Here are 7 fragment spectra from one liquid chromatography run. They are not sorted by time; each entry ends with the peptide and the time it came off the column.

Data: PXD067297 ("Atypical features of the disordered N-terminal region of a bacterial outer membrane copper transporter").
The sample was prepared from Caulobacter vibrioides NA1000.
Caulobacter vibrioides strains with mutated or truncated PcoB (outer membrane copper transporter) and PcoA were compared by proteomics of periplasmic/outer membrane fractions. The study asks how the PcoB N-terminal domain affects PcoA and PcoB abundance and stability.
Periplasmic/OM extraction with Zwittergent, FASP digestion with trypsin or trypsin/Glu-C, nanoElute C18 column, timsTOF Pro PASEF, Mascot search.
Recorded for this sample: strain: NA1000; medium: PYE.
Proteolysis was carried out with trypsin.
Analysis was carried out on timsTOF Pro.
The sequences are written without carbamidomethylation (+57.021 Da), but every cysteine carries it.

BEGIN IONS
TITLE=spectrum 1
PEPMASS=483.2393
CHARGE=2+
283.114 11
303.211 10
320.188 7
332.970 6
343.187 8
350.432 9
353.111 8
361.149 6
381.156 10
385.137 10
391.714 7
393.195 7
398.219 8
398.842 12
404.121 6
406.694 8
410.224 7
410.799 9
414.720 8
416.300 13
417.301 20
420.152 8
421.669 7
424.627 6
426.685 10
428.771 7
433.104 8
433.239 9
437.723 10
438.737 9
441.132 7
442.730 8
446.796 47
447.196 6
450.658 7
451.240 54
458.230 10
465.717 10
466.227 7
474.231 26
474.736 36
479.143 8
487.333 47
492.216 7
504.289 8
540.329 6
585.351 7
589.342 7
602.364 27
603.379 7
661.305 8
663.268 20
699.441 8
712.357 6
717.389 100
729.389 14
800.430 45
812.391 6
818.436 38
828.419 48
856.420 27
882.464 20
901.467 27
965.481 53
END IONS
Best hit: M(ox)TDDAIKR
Certainty: 99%
Peak identities:
| m/z | ion |
|---|---|
| 303.211 | y2 |
| 416.300 | y3 |
| 451.240 | precursor-CH4SO++ |
| 474.231 | precursor-H2O++ |
| 479.143 | b4 |
| 487.333 | y4 |
| 602.364 | y5 |
| 663.268 | b6 |
| 717.389 | y6 |
| 800.430 | y7-H2O |
| 818.436 | y7 |
Recorded at 10.9 min

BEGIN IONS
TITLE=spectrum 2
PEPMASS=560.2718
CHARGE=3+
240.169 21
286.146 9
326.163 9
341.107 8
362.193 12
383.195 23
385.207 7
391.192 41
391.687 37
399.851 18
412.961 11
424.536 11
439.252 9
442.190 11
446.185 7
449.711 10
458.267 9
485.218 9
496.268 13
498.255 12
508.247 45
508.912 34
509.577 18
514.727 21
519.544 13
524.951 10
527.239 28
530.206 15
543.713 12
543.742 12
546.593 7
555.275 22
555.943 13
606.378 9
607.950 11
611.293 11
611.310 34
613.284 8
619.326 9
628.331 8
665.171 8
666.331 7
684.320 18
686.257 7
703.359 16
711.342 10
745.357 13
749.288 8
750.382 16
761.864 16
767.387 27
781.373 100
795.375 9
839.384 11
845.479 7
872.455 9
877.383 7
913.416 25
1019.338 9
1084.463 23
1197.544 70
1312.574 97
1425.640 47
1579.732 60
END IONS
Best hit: VGPLDLGDMPEGHWR
Certainty: 99%
Peak identities:
| m/z | ion |
|---|---|
| 383.195 | GPLD internal |
| 391.192 | y6++ |
| 439.252 | PLDL internal |
| 498.255 | y3 |
| 555.275 | y4 |
| 684.320 | y5 |
| 761.864 | y13++ |
| 767.387 | b8 |
| 781.373 | y6 |
| 1084.463 | y9 |
| 1197.544 | y10 |
| 1312.574 | y11 |
| 1425.640 | y12 |
| 1579.732 | y14 |
Recorded at 41.2 min

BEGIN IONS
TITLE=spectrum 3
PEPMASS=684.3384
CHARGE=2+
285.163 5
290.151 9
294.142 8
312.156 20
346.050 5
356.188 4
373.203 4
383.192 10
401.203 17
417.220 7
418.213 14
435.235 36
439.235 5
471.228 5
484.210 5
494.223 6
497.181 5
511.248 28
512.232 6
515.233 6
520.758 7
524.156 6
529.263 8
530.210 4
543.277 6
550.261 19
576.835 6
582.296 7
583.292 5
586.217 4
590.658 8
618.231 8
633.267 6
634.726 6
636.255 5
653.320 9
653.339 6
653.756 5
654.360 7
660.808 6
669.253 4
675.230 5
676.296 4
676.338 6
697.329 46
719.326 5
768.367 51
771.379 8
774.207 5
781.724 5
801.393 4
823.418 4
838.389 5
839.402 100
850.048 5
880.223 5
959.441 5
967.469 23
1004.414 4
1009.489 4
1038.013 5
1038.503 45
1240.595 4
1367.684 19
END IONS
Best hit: ETVAQAAFDPYR
Certainty: 90%
Peak identities:
| m/z | ion |
|---|---|
| 290.151 | AAF internal |
| 312.156 | b3-H2O |
| 383.192 | b4-H2O |
| 401.203 | b4 |
| 418.213 | y3-NH3 |
| 435.235 | y3 |
| 511.248 | b5-H2O |
| 512.232 | b5-NH3 |
| 529.263 | b5 |
| 550.261 | y4 |
| 582.296 | b6-H2O |
| 653.320 | b7-H2O |
| 697.329 | y5 |
| 768.367 | y6 |
| 839.402 | y7 |
| 967.469 | y8 |
| 1038.503 | y9 |
Recorded at 32.9 min

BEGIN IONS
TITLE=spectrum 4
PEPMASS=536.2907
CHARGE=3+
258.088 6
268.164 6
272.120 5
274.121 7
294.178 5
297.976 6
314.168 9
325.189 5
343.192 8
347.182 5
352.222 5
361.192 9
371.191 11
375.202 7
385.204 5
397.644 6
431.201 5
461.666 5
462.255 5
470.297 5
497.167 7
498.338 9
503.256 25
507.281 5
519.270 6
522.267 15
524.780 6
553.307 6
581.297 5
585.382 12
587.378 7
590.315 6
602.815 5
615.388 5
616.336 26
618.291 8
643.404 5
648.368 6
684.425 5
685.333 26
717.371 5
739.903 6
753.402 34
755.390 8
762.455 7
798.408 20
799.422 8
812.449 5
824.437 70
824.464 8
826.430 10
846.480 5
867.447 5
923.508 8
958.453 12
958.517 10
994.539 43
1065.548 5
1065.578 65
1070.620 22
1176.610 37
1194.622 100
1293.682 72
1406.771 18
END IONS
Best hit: EALVEAAVAHIQAER
Certainty: 99%
Peak identities:
| m/z | ion |
|---|---|
| 314.168 | b3 |
| 371.191 | VEAA internal |
| 375.202 | y3 |
| 462.255 | y8++ |
| 503.256 | y4 |
| 524.780 | y10-NH3++ |
| 616.336 | y5 |
| 753.402 | y6 |
| 824.437 | y7 |
| 923.508 | y8 |
| 994.539 | y9 |
| 1065.578 | y10 |
| 1176.610 | y11-H2O |
| 1194.622 | y11 |
| 1293.682 | y12 |
| 1406.771 | y13 |
Recorded at 38.2 min

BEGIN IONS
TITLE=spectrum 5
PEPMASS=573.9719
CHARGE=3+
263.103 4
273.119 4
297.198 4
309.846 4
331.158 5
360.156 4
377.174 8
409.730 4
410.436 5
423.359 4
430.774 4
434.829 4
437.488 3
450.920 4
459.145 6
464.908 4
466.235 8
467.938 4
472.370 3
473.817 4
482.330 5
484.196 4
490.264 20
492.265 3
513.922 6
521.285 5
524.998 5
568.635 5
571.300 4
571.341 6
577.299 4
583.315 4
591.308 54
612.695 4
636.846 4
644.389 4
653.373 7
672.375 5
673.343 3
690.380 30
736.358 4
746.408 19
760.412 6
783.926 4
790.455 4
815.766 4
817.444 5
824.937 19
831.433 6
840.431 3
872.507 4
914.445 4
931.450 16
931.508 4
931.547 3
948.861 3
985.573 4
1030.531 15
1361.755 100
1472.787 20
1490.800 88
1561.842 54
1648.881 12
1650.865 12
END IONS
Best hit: ASAEGYRPVVVTLSDR
Certainty: 99%
Peak identities:
| m/z | ion |
|---|---|
| 273.119 | y2-NH3 |
| 360.156 | y3-NH3 |
| 377.174 | y3 |
| 466.235 | b9++ |
| 490.264 | y4 |
| 521.285 | y14+++ |
| 571.341 | y10++ |
| 591.308 | y5 |
| 672.375 | b13++ |
| 673.343 | y6-NH3 |
| 690.380 | y6 |
| 824.937 | y15++ |
| 914.445 | b9-NH3 |
| 931.450 | b9 |
| 985.573 | y9 |
| 1030.531 | b10 |
| 1361.755 | y12 |
| 1472.787 | y13-H2O |
| 1490.800 | y13 |
| 1561.842 | y14 |
| 1648.881 | y15 |
Recorded at 30.9 min

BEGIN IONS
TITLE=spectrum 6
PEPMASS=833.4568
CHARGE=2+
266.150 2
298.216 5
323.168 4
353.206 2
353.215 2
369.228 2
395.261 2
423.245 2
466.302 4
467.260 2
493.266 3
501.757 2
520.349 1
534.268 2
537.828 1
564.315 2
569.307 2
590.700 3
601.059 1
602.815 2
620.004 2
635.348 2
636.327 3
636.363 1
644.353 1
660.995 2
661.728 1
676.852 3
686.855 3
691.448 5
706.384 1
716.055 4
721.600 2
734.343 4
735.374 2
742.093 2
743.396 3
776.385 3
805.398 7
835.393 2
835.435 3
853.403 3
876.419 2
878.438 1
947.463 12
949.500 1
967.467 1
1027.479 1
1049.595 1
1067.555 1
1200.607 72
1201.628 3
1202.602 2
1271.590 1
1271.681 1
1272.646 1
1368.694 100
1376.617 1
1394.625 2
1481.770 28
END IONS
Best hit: LAIPAPGVAAAAEMVER
Certainty: 99%
Peak identities:
| m/z | ion |
|---|---|
| 266.150 | PAP internal |
| 298.216 | b3 |
| 323.168 | PAPG internal |
| 353.215 | AIPA internal |
| 395.261 | b4 |
| 466.302 | b5 |
| 467.260 | PGVAAA internal |
| 534.268 | y4 |
| 636.327 | y13++ |
| 734.343 | y6 |
| 805.398 | y7 |
| 876.419 | y8 |
| 947.463 | y9 |
| 1200.607 | y12 |
| 1368.694 | y14 |
| 1481.770 | y15 |
Recorded at 48.2 min

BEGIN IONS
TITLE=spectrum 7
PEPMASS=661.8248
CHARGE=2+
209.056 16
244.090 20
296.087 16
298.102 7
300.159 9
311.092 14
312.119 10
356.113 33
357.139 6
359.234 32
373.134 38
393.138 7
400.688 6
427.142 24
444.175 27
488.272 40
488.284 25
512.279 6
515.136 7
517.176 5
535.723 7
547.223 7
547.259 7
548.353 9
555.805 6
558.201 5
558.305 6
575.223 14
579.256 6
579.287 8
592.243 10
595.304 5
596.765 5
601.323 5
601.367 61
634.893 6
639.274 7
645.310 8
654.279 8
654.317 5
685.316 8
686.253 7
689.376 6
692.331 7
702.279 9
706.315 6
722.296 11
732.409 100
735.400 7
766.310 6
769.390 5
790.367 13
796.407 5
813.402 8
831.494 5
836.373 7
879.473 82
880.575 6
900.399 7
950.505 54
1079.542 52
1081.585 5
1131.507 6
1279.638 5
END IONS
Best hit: DQEAFMLEALR
Certainty: 99%
Peak identities:
| m/z | ion |
|---|---|
| 244.090 | b2 |
| 356.113 | b3-NH3 |
| 359.234 | y3 |
| 373.134 | b3 |
| 427.142 | b4-NH3 |
| 444.175 | b4 |
| 488.284 | y4 |
| 595.304 | y10-H2O++ |
| 601.367 | y5 |
| 722.296 | b6 |
| 732.409 | y6 |
| 879.473 | y7 |
| 950.505 | y8 |
| 1079.542 | y9 |
| 1131.507 | b10-NH3 |
Recorded at 46.4 min